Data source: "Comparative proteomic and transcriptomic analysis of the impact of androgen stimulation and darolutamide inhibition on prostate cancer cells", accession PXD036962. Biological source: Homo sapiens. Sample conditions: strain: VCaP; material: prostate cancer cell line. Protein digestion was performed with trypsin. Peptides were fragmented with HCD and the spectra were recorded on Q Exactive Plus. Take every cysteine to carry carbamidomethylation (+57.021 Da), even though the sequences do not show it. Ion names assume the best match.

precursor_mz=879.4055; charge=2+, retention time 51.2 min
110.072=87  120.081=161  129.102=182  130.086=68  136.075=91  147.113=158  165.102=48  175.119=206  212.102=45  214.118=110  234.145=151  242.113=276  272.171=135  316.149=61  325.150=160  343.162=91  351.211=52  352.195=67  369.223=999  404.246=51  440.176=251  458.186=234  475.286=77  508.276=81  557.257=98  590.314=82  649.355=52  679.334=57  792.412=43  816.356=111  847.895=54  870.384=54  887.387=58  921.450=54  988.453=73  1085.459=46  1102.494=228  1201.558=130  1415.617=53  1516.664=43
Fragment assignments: 110.07 is imm H, 129.10 is y1-18, 130.09 is y1-17, 147.11 is y1, 214.12 is a2, 234.15 is y2, 242.11 is b2, 316.15 is int. VTD, 325.15 is b3-18, 343.16 is b3, 404.25 is y4, 440.18 is b4-18, 458.19 is b4, 475.29 is y5, 557.26 is b5, 590.31 is y6, 870.38 is y8-17, 988.45 is y9, 1085.46 is y10-17, 1102.49 is y10, 1201.56 is y11
Top candidate: [Formyl]-NVTDVVNTCHDAGISK
Match confidence: 90%
Mods: formylation on the N-terminus; Molecular formula: C71H116N22O28S; Calculated monoisotopic mass: 1756.8050 Da; Precursor error: -4.9 ppm; Backbone bonds with an ion: 11 of 15; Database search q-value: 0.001; Species: Homo sapiens; Neutral mass: 1756.796 Da; Residues the ladder does not order: N1-V2, T8-H10, G13-I14